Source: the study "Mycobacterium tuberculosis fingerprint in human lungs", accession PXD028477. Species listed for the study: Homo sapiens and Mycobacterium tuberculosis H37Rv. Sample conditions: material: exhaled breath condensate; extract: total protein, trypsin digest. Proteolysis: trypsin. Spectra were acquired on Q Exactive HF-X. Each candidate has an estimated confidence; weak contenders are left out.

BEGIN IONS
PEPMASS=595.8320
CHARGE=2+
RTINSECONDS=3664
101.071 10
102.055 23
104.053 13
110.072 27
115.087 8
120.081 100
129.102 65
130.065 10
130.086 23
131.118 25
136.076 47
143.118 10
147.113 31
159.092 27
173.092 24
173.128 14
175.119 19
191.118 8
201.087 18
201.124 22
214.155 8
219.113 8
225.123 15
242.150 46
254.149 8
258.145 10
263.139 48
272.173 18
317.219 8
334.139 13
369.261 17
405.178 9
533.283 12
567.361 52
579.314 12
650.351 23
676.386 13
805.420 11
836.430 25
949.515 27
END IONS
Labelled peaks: 120.081 Imm-F, 129.102 y1-18, 242.150 b2, 147.113 y1, 949.515 y8, 159.092 Imm-W, 836.430 y7, 130.086 y1-17, 650.351 y6, 225.123 b2-17, 334.139 int(AFD), 579.314 y5, 101.071 Imm-Q, 405.178 int(AFDA), 214.155 a2, 317.219 y3
Proposed peptide: IQLWAFDAVK
Posterior probability: 99%
PTMs: none | Elemental formula: C58H87N13O14 | Calculated mass: 1189.6495 Da | Precursor mass error: -0.1 ppm | Share of listed intensity explained: 49% | Bond coverage: 6 of 9 | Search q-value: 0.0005 | Protein's organism: Homo sapiens | Observed mass: 1189.649 Da | Peptide ends: one end was not made by the enzyme